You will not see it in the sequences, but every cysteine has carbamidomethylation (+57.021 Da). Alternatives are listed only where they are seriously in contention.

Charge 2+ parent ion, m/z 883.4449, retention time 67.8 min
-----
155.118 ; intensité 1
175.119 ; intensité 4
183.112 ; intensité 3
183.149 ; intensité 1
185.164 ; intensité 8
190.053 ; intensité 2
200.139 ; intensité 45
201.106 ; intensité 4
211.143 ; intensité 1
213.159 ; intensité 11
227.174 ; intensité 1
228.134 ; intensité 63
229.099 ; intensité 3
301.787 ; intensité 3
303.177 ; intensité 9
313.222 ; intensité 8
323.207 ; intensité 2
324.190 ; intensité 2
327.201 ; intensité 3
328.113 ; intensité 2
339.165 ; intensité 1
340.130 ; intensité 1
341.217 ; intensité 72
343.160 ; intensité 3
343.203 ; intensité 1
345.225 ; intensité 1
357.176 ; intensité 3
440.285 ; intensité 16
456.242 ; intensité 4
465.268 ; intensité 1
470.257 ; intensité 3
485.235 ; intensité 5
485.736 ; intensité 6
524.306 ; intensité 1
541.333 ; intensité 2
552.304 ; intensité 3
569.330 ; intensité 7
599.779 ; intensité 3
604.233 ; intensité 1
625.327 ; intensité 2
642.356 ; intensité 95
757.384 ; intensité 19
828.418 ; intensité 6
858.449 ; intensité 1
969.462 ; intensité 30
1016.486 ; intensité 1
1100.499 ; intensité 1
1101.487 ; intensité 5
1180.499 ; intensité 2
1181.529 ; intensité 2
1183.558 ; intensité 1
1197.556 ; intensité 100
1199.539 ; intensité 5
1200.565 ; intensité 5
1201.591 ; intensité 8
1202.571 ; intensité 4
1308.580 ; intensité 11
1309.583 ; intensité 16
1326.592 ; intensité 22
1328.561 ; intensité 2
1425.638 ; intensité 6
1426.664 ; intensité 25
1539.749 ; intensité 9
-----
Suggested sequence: NILVEPMPDDPLEQR (99%)
Cleavages seen: 10 of 14; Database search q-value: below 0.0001; Protein's organism: Sordaria macrospora; Precursor neutral mass: 1764.875 Da; Order not shown by the fragments: N1-I2, P8-D9, P11-E13
Fragment annotation: [(175.119, "y1"), (183.149, "internal-PL-CO"), (185.164, "internal-LV-CO"), (200.139, "a2"), (201.106, "internal-PM-CO"), (211.143, "internal-PL"), (213.159, "internal-LV"), (227.174, "internal-IL"), (228.134, "b2"), (229.099, "internal-PM"), (303.177, "y2"), (313.222, "a3"), (323.207, "b3-H2O"), (324.190, "b3-NH3"), (328.113, "internal-PDD"), (341.217, "b3"), (440.285, "b4"), (485.235, "y8(2+)"), (541.333, "a5"), (552.304, "b5-NH3"), (569.330, "b5"), (625.327, "y5-NH3"), (642.356, "y5"), (757.384, "y6"), (969.462, "y8"), (1100.499, "y9"), (1197.556, "y10"), (1308.580, "y11-H2O"), (1309.583, "y11-H2O isotope"), (1326.592, "y11")]

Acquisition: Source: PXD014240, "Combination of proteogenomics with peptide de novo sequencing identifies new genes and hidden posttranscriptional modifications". The sample was taken from Sordaria macrospora. Conditions of this sample: strain: R19027 (wild type); genotype: wild type; genome: PRJNA391581; material: mycelium; time: 7 days; medium: BMM liquid medium; method: trypsin digestion, pH 8. Protease: trypsin.